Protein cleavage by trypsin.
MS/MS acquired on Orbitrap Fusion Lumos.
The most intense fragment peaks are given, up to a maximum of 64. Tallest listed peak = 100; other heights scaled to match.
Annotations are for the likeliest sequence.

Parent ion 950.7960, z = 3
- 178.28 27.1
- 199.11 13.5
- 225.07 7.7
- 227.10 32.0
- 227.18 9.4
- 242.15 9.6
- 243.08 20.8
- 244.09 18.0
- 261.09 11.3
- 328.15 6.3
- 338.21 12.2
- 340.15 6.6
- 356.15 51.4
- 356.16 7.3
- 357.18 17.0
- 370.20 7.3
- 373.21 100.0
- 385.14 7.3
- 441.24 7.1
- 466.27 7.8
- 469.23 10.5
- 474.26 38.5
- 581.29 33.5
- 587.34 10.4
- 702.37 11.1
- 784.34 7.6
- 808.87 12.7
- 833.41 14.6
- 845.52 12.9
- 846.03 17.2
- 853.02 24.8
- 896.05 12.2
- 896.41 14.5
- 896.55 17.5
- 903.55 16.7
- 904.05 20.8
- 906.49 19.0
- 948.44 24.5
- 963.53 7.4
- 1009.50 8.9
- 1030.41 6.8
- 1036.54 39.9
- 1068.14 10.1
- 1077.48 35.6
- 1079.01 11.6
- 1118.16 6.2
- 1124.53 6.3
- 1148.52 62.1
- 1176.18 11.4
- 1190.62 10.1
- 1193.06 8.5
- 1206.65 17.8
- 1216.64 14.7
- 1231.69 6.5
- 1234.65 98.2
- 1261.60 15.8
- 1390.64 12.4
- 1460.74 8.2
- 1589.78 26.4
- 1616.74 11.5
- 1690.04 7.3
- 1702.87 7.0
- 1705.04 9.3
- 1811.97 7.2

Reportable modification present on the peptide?
Yep: cyclisation to pyroglutamate on the N-terminus.

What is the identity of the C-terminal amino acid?
Lysine (K)

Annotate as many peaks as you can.
y3: 373.21
y4: 474.26
y5: 587.34
y6: 702.37
y7: 833.41
y8: 948.44
y9: 1077.48
y10: 1148.52
y11: 1261.60
y12: 1390.64
y14: 1616.74
y14^2: 808.87
y19^2: 1079.01
y21^2: 1193.06
b3: 338.21
b4: 466.27
b5: 581.29
b9: 1036.54
b11: 1234.65
b13: 1460.74
b14: 1589.78
b15: 1702.87
b18^2: 1009.50
b11-H2O: 1216.64
a11: 1206.65
int(PT): 199.11
int(EP): 227.10
int(LL): 227.18
int(LQ): 242.15
int(QD): 244.09
int(EPT): 328.15
int(PEE): 356.15
int(LQD): 357.18
int(LTPE): 441.24
int(PEEI): 469.23

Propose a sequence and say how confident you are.
[-17.0265]-QLLQDLGREPTPEEIAEDMDLTPEK
P(correct): 0.99

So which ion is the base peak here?
Assignment for m/z 373.21: y3, i.e. the last 3 residues (PEK), charge 1+.

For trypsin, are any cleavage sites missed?
1 missed, following R8.

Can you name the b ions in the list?
b3, b4, b5, b9, b11, b13, b14, b15 and b18.

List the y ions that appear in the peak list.
y3, y4, y5, y6, y7, y8, y9, y10, y11, y12, y14, y19 and y21.